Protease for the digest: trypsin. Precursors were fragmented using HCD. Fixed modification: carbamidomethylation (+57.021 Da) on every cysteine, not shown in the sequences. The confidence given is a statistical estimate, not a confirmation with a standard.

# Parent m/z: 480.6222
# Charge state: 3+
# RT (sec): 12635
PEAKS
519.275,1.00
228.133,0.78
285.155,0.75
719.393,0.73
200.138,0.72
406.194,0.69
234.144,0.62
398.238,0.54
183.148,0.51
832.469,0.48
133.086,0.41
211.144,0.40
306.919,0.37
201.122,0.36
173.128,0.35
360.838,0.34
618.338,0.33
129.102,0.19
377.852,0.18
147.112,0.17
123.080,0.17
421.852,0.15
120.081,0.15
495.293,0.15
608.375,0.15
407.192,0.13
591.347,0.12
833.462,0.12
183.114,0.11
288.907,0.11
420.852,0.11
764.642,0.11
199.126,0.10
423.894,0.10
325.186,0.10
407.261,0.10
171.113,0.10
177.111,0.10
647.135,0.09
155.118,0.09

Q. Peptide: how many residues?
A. Its length is 14 residues.

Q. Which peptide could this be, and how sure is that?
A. NLGIPIITVLGDSK
Confidence: probable

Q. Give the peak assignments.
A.
y1-H2O 129.102
y1 147.112
internal LG 171.113
internal TV-CO 173.128
internal TV-H2O 183.114
internal IP-CO 183.148
a2 200.138
internal TV 201.122
internal IP 211.144
b2 228.133
y2 234.144
b3 285.155
b4 398.238
y4 406.194
b5 495.293
y5 519.275
b6-NH3 591.347
b6 608.375
y6 618.338
y7 719.393
y8 832.469

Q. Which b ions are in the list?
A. b2, b3, b4, b5 and b6.

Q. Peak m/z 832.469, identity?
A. The peak at m/z 832.469 comes from y8, that is, the last 8 residues (ITVLGDSK), charge 1+.

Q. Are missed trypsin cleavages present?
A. No.

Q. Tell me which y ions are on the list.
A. y1, y2, y4, y5, y6, y7 and y8.